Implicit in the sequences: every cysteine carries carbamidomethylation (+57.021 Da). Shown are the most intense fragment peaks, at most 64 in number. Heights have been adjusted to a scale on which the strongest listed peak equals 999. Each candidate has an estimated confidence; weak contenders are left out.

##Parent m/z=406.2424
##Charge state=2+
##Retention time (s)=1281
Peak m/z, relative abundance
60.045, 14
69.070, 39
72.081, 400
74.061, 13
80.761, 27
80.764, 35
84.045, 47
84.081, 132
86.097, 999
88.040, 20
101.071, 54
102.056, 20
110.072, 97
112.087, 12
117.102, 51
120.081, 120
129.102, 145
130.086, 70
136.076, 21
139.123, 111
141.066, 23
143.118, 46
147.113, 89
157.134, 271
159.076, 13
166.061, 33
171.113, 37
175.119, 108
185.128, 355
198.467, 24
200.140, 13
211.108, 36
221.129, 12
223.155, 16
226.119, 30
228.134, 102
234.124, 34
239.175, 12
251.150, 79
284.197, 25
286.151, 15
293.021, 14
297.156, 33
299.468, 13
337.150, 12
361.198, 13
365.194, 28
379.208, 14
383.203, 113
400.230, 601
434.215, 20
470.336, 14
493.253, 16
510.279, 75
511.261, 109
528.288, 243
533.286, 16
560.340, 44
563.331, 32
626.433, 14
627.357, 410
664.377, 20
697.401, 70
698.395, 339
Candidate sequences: {"IAVQPQR": "confident, 99%"}
Modifications: none
Molecular formula: C35H62N12O10
Monoisotopic mass: 810.4712 Da
Mass error: -1.2 ppm
Intensity explained: 73%
Cleavages seen: 5 of 6
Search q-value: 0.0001
Order taken from the database: P5-Q6
Fragment ions: 175.12 [y1]; 400.23 [y3]; 528.29 [y4]; 627.36 [y5]; 698.40 [y6]; 185.13 [b2]; 284.20 [b3]; 286.15 [y2-NH3]; 383.20 [y3-NH3]; 510.28 [y4-H2O]; 511.26 [y4-NH3]; 157.13 [a2]; 143.12 [int AV-CO]; 171.11 [int AV]; 200.14 [int VQ-CO]; 226.12 [int QP]; 228.13 [int VQ]; 72.08 [imm. V]; 84.05 [imm. Q-NH3]; 86.10 [imm. L/I]; 101.07 [imm. Q]; 112.09 [imm. R-NH3]

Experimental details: Sample source (organism): Schistosoma mansoni. Sample conditions: material: esophageal fragment; time: adult, 45 days after mouse infection. The digest was prepared with trypsin.